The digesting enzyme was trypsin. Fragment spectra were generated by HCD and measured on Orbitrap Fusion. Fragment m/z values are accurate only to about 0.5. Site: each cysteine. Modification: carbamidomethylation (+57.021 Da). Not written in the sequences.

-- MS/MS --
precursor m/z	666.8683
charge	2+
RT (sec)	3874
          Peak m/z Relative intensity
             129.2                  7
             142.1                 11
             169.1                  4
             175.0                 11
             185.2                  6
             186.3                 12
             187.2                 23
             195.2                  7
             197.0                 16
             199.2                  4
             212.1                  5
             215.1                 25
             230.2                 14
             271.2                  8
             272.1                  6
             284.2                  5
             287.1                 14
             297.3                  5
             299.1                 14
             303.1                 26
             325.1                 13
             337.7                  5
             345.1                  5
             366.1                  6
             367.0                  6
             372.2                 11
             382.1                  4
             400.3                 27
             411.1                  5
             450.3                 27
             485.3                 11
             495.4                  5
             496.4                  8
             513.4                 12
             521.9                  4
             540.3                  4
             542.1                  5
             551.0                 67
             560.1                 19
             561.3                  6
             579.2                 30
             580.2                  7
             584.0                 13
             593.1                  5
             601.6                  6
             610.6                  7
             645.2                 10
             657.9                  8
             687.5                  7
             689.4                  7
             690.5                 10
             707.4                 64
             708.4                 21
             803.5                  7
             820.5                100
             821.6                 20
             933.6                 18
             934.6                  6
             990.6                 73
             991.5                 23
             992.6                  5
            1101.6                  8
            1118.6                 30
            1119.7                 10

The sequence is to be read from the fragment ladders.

The precursor has m/z 666.8683 and charge 2+, which gives a neutral mass of 1331.722 Da.

From the C-terminus, the y series, with water plus one proton (19.018) as its origin:
y1 175.0: +156.0 = R
y? 303.1: +128.1 = maybe K/Q, or A + G; order not shown
y? 450.3: +147.2 = F
y? 579.2: +128.9 = E
y? 707.4: +128.2 = K/Q
y? 820.5: +113.1 = L/I
y? 933.6: +113.1 = L/I
y? 990.6: +57.0 = G
y? 1118.6: +128.0 = K/Q
Last y -> MH+ (whole peptide): 214.1 = maybe D + V, or L/I + T; order not shown

Take a proton (1.007) as the start and read the b series from the N-terminus:
b2 215.1: +214.1 = maybe D + V, or L/I + T; order not shown
b4 400.3: +185.2 = maybe A + N, or G + K/Q; order not shown
b5 513.4: +113.1 = L/I

Together the steps give {214.1}(K/Q)GLL(K/Q)EF{128.1}R, with each open stretch written as its mass. Each L may be isoleucine.

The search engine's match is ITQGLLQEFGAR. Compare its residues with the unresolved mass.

214.1: IT, 214.132 by calculation
128.1: GA, 128.059 by calculation
Total: 1331.720 Da calculated, 1331.722 Da from the precursor.

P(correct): 0.99
Annotated peaks: 175.0 = y1+, 303.1 = y3+, 450.3 = y4+, 579.2 = y5+, 707.4 = y6+, 820.5 = y7+, 933.6 = y8+, 990.6 = y9+, 1118.6 = y10+, 560.1 = y10++, 215.1 = b2+, 400.3 = b4+, 513.4 = b5+, 689.4 = y6-H2O+, 690.5 = y6-NH3+, 803.5 = y7-NH3+, 1101.6 = y10-NH3+, 551.0 = y10-H2O++, 382.1 = b4-H2O+, 495.4 = b5-H2O+, 496.4 = b5-NH3+, 187.2 = a2+, 372.2 = a4+, 485.3 = a5+, 657.9 = precursor-H2O++, 580.2 = y5+ 13C, 708.4 = y6+ 13C, 821.6 = y7+ 13C, 934.6 = y8+ 13C, 991.5 = y9+ 13C, 1119.7 = y10+ 13C